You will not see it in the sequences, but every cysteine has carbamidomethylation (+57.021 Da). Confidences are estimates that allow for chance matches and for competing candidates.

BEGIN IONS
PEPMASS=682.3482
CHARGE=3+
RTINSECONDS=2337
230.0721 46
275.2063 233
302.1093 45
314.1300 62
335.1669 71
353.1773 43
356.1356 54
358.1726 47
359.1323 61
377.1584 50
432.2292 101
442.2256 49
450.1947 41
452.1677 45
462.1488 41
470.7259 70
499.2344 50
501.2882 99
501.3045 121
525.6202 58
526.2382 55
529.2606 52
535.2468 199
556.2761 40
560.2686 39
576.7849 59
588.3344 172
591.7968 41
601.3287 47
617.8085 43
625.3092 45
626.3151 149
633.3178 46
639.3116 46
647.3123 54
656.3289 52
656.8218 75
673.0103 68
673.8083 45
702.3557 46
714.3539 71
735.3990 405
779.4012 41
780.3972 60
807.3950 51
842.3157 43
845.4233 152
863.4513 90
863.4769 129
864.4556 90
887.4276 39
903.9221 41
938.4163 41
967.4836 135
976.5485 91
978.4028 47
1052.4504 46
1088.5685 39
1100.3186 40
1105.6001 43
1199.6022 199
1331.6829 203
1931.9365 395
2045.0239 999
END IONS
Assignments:
275.2063	y2
501.3045	y4
588.3344	y5
735.3990	y6
863.4513	y7
432.2292	y7^2
976.5485	y8
1105.6001	y9
617.8085	y10^2
1331.6829	y11
1931.9365	y16
714.3539	b6
470.7259	b8^2
535.2468	b9^2
591.7968	b10^2
1088.5685	y9-NH3
1052.4504	b9-NH3
526.2382	b9-H2O^2
647.3123	b11-NH3^2
2045.0239	prec
358.1726	DKN internal
359.1323	GWD internal
442.2256	SPEK internal
864.4556	y7 iso1
Best candidate: IGWDKNPEELQFSPEKK
How sure: 99%
Not ruled out: -
Molecular formula: C93H141N23O29; Explained intensity: 60%; Bonds covered: 10 of 16

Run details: Protein digestion was performed with trypsin.